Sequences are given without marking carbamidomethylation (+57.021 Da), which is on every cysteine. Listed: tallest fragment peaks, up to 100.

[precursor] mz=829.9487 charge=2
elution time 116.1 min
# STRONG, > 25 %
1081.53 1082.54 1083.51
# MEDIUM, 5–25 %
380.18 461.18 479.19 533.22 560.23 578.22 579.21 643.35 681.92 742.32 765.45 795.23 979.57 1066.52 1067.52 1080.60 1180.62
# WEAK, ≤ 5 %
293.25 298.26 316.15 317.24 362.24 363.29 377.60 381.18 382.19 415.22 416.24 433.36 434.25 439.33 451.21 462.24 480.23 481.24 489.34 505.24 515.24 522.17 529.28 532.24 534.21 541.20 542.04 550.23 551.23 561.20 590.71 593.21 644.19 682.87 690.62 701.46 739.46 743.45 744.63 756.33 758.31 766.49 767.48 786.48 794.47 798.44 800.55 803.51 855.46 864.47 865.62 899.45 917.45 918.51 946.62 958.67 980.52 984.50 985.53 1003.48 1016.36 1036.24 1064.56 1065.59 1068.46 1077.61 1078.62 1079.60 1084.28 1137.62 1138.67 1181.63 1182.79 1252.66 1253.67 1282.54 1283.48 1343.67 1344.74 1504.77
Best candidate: VSEYVPEIVNFVQK[Label:13C(6)15N(2)]
Posterior probability: 99%
Molecular formula: C71[13C]6H119N15[15N]2O23
Monoisotopic mass: 1657.8807 Da
Precursor mass error: +1.3 ppm
Intensity explained: 55%
Cleavages seen: 8 of 13
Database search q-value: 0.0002
Organism: Homo sapiens
Measured neutral mass: 1657.883 Da
Peaks accounted for: a4 at 451.21; b4-H2O at 461.18; b4-H2O M+1 at 462.24; b4 at 479.19; b4 M+1 at 480.23; y4 at 529.28; a5 at 550.23; b5-H2O at 560.23; b5 at 578.22; b5 M+1 at 579.21; y5 at 643.35; y5 M+1 at 644.19; y6 at 742.32; y6 M+1 at 743.45; y7 at 855.46; y8 at 984.50; y8 M+1 at 985.53; y9-NH3 at 1064.56; y9 at 1081.53; y9 M+1 at 1082.54; y10 at 1180.62; y10 M+1 at 1181.63; y11 at 1343.67

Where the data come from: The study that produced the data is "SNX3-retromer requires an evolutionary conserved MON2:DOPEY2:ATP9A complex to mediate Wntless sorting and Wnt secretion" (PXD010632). Taxon: Homo sapiens. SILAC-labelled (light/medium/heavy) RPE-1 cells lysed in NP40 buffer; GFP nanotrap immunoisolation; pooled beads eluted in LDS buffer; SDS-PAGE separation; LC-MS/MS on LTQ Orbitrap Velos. Conditions of this sample: strain: RPE-1; material: cell lysate; extract: GFP nanotrap immunoprecipitation; silac channels: GFP (light), GFP-SNX3 (medium), GFP-SNX12 (heavy). Cleavage enzyme: trypsin. Instrument: LTQ Orbitrap Velos; fragmentation: CID. Fragment m/z values are accurate only to about 0.5.